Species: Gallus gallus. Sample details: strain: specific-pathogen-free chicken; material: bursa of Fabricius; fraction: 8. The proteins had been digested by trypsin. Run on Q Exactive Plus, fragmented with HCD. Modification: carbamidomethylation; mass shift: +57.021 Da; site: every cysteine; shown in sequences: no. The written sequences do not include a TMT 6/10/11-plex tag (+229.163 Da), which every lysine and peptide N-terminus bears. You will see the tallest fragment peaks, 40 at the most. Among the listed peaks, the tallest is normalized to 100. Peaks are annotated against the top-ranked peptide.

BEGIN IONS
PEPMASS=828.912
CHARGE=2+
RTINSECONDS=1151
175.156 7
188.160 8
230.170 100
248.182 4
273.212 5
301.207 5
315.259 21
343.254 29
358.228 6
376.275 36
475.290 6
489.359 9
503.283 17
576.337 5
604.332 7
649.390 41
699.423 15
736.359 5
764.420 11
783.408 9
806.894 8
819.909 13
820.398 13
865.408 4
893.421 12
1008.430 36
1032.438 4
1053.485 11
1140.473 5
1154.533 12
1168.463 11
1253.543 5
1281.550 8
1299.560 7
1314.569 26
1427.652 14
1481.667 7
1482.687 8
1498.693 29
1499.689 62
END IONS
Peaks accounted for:
* 230.170 = intact tag
* 315.259 = a1+
* 343.254 = b1+
* 376.275 = y1+
* 475.290 = a2+
* 489.359 = y2+
* 503.283 = b2+
* 576.337 = a3+
* 604.332 = b3+
* 649.390 = y3+
* 764.420 = y4+
* 819.909 = precursor-H2O++
* 820.398 = precursor-NH3++
* 1008.430 = b6+
* 1053.485 = y6+
* 1140.473 = a7+
* 1154.533 = y7+
* 1168.463 = b7+
* 1253.543 = a8+
* 1281.550 = b8+
* 1314.569 = y8+
Match: LCTCEDCLK
Certainty: high
Runners-up: none in contention
Mods: only the fixed ones | Organism: Gallus gallus | Observed mass: 1655.809 Da